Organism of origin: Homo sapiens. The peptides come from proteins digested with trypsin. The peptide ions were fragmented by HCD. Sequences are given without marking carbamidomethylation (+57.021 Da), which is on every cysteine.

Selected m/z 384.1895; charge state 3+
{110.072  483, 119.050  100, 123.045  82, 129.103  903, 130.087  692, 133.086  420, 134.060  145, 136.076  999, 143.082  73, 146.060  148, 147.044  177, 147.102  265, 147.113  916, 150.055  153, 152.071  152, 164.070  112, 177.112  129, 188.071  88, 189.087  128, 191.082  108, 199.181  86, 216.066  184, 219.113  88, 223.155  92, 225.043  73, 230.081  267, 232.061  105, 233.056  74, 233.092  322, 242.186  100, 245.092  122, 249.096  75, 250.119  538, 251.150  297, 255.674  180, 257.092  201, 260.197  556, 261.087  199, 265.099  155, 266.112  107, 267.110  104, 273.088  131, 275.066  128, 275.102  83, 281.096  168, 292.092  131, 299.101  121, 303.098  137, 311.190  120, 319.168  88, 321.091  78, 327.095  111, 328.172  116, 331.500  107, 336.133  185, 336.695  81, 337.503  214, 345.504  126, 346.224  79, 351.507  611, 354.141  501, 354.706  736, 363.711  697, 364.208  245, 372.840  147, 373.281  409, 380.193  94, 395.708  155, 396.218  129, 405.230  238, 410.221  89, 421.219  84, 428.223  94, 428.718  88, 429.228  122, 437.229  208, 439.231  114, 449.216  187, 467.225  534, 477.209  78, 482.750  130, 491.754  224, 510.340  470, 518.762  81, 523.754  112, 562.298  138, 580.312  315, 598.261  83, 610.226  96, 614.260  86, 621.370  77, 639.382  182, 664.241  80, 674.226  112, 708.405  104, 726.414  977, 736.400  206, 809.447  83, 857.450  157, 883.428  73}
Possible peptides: {"NYM(+15.99)SEHLLK": "99%"}
Chemical formula: C50H79N13O16S
Error: -1.9 ppm
Species: Homo sapiens
Precursor neutral mass: 1149.547 Da
Residues whose order the peaks leave open: none
Annotation: 136.076 [imm. Y]; 726.414 [y(6)]; 147.113 [y(1)]; 129.103 [y(1)-H2O]; 354.706 [y(6)-H2O 2+]; 363.711 [y(6) 2+]; 130.087 [y(1)-NH3]; 260.197 [y(2)]; 250.119 [a(2)]; 467.225 [int. SEHL]; 354.141 [int. SEH]; 110.072 [imm. H]; 510.340 [y(4)]; 373.281 [y(3)]; 251.150 [int. HL]; 405.230 [y(7)-CH4SO 2+]; 437.229 [y(7) 2+]; 261.087 [b(2)-NH3]; 336.133 [int. SEH-H2O]; 639.382 [y(5)]; 255.674 [y(4) 2+]; 311.190 [y(5)-H2O 2+]; 267.110 [int. EH]; 708.405 [y(6)-H2O]; 242.186 [y(2)-H2O]; 428.223 [y(7)-H2O 2+]; 380.193 [int. EHL]; 223.155 [int. HL-CO]; 428.718 [y(7)-NH3 2+]; 809.447 [y(7)-CH4SO]; 518.762 [y(8) 2+]; 621.370 [y(5)-H2O]; 249.096 [int. EH-H2O]